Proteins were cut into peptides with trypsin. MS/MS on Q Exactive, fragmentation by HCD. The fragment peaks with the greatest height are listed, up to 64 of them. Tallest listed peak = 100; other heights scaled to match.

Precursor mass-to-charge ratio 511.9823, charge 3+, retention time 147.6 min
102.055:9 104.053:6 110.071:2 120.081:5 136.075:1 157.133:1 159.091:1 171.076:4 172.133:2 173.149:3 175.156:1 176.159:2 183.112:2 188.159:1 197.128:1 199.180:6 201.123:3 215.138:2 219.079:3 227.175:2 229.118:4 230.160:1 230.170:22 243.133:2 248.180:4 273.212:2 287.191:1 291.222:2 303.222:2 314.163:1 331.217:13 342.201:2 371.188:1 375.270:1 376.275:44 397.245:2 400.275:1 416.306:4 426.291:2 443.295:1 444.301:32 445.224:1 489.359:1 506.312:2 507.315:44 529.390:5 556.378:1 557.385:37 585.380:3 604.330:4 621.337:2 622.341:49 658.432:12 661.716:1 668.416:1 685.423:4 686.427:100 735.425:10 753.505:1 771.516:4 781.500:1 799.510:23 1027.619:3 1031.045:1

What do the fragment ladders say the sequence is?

Given a precursor m/z of 511.9823 and a charge of 3+, the neutral mass equals 1532.925 Da.

Stepping through the y ions from the C-terminus, beginning from water plus a proton (19.018):
y1 376.275: +357.257 = K(+229.16)
y2 507.315: +131.040 = M
y3 622.341: +115.026 = D
y4 735.425: +113.084 = L/I
Gap from the last y ion to MH+: 798.51 = an open gap

Start at 1.007 (a proton) and follow the b series from the N-terminus:
b1 331.217: +330.210 = T with the terminal +229.16
b2 444.301: +113.084 = L/I
b3 557.385: +113.084 = L/I
b4 686.427: +129.042 = E
b5 799.510: +113.083 = L/I
b7 1027.619: +228.109 = maybe D + L/I, or E + V, or M + P; order not shown
From: last b ion; to: whole peptide (MH+ - H2O); difference: 488.30 = maybe K(+229.16) + M; order not shown

The matched peptide is [TMT6plex]-TLLELLDMK[TMT6plex], calculated mass 1532.925 Da. Telling L from I takes more than these masses.

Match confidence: very high, 99%
Fragment annotation: imm E (102.055) | imm M (104.053) | int LL-CO (199.180) | int LD-CO (201.123) | int LE-CO (215.138) | int LL (227.175) | int LD (229.118) | tag ion (230.170) | int LE (243.133) | a1 (303.222) | b1 (331.217) | int LLD (342.201) | y1 (376.275) | a2 (416.306) | b2-H2O (426.291) | b2 (444.301) | y2 (507.315) | a3 (529.390) | b3 (557.385) | y3-H2O (604.330) | y3 (622.341) | a4 (658.432) | b4-H2O (668.416) | b4 (686.427) | y4 (735.425) | a5 (771.516) | b5-H2O (781.500) | b5 (799.510) | b7 (1027.619)